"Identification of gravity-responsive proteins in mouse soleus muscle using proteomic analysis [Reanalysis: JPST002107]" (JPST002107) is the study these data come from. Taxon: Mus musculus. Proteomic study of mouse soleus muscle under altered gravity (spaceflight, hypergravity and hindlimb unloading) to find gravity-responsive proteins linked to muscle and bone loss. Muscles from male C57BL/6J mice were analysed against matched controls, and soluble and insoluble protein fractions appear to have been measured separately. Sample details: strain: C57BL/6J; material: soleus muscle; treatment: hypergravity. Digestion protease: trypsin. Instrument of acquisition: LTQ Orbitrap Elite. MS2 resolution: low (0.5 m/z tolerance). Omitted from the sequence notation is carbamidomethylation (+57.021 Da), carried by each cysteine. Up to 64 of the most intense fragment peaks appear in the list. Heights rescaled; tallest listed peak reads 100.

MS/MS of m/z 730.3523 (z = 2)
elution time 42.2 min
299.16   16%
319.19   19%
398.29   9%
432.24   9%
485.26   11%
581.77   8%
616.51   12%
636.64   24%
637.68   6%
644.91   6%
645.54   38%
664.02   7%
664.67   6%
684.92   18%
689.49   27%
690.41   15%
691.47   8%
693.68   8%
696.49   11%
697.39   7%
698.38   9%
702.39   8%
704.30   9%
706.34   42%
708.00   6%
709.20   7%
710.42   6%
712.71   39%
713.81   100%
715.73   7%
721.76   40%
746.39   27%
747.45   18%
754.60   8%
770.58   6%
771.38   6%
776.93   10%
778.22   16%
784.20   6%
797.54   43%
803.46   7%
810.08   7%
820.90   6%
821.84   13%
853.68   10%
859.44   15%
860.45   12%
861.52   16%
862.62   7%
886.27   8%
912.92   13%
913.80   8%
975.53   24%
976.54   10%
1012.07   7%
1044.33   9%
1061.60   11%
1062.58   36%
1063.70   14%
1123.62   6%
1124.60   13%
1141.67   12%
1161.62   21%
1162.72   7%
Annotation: b3 = 299.16 | y3 = 319.19 | b4 = 398.29 | y4 = 432.24 | b5 = 485.26 | y12^2+ = 645.54 | y6 = 689.49 | y6 iso1 = 690.41 | b7-18 = 696.49 | p-18^2+ = 721.76 | y7 = 746.39 | b8-17 = 754.60 | b8 = 771.38 | y8 = 861.52 | y8 iso1 = 862.62 | y9 = 975.53 | y9 iso1 = 976.54 | y10 = 1062.58 | y10 iso1 = 1063.70 | b11-18 = 1123.62 | b11-17 = 1124.60 | b11 = 1141.67 | y11 = 1161.62 | y11 iso1 = 1162.72
Suggested sequence: GIQVSNN[Deamidated]GPCLGSR
Probability correct: 0.80
Close rivals: GIQVSN[Deamidated]NGPCLGSR (confidence 0.05)
The fragments leave the site open.
Taxon: Mus musculus